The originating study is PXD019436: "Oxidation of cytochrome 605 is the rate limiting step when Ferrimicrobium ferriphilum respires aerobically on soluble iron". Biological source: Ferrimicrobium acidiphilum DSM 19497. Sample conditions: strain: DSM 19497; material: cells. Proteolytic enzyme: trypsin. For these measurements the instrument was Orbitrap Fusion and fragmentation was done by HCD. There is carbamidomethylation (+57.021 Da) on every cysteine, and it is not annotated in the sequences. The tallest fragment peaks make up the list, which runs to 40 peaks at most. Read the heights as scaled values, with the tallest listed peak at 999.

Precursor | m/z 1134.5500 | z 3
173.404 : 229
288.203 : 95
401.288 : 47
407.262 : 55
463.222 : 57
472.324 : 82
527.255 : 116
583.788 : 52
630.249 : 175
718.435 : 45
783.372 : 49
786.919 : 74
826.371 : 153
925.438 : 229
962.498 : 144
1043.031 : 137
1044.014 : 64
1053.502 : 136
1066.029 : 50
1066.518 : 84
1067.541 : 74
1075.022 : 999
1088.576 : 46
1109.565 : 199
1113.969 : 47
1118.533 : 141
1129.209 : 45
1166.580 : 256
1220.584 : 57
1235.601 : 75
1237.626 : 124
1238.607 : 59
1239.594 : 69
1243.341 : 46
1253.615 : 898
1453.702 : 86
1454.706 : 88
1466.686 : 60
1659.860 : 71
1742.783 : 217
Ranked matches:
1. ADDRGDPVVQLSPPLVCESEQFDEM(ox)VAILR: secure
Molecular formula: C145H233N39O51S2 | Calculated mass: 3400.6279 Da | Error: +0.1 ppm | Matched intensity: 82% | Bonds covered: 15 of 29 | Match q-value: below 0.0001 | Protein match: L-lysine--8-amino-7-oxononanoate transaminase (bioK1, A0A0D8FYE0) | Location: 414-443 | Species: Ferrimicrobium acidiphilum | Measured neutral mass: 3400.628 Da
Fragment matches:
| m/z | ion |
|---|---|
| 288.20 | y2+ |
| 401.29 | y3+ |
| 463.22 | b9++ |
| 472.32 | y4+ |
| 527.26 | b10++ |
| 583.79 | b11++ |
| 630.25 | b6+ |
| 718.44 | y6+ |
| 783.37 | y13-NH3++ |
| 826.37 | b8+ |
| 925.44 | b9+ |
| 962.50 | y8+ |
| 1053.50 | b10+ |
| 1066.03 | y18-H2O++ |
| 1066.52 | y18-NH3++ |
| 1075.02 | y18++ |
| 1109.57 | y9+ |
| 1118.53 | y19++ |
| 1166.58 | b11+ |
| 1220.58 | b22++ |
| 1235.60 | b12-H2O+ |
| 1237.63 | y10+ |
| 1253.62 | b12+ |
| 1453.70 | y12+ |
| 1454.71 | y12+ isotope |
| 1659.86 | b16+ |
| 1742.78 | y14+ |